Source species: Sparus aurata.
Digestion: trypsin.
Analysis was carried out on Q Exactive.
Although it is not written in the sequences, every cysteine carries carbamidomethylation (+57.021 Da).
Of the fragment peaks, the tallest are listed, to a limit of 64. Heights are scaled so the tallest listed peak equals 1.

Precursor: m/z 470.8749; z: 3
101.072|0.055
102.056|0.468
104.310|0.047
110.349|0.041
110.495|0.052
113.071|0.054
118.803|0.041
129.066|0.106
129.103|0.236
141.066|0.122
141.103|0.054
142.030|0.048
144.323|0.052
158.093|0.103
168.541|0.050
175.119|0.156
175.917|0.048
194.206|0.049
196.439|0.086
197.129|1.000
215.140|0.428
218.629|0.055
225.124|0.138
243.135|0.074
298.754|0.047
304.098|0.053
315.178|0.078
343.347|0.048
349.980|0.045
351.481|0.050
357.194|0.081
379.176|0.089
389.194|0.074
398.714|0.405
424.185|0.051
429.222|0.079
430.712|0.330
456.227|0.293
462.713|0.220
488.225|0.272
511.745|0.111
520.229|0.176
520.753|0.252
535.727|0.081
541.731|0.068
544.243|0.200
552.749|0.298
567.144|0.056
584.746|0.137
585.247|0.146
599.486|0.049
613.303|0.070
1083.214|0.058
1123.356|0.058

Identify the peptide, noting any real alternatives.
1. ELEDM[Oxidation]RQNGM[Oxidation]R	confident, 99%

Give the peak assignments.
101.072 is Q immonium | 102.056 is a1+ | 158.093 is y1-NH3+ | 175.119 is y1+ | 215.140 is a2+ | 225.124 is b2-H2O+ | 243.135 is b2+ | 315.178 is y3-CH4SO+ | 357.194 is y6-CH4SO++ | 379.176 is y3+ | 389.194 is y6++ | 429.222 is y4-CH4SO+ | 430.712 is y7-CH4SO++ | 462.713 is y7++ | 488.225 is y8-CH4SO++ | 520.229 is y8++ | 552.749 is y9-CH4SO++ | 584.746 is y9++ | 585.247 is y9++ iso1

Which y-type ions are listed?
y1, y3, y6, y7, y8 and y9.

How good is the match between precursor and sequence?
That is an error of +0.1 ppm, since the calculated m/z is 470.8749.

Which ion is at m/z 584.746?
That peak, m/z 584.746, is y9++: the last 9 residues (EDMRQNGMR), charge 2+.

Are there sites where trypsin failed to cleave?
1; cleavage was missed after R6.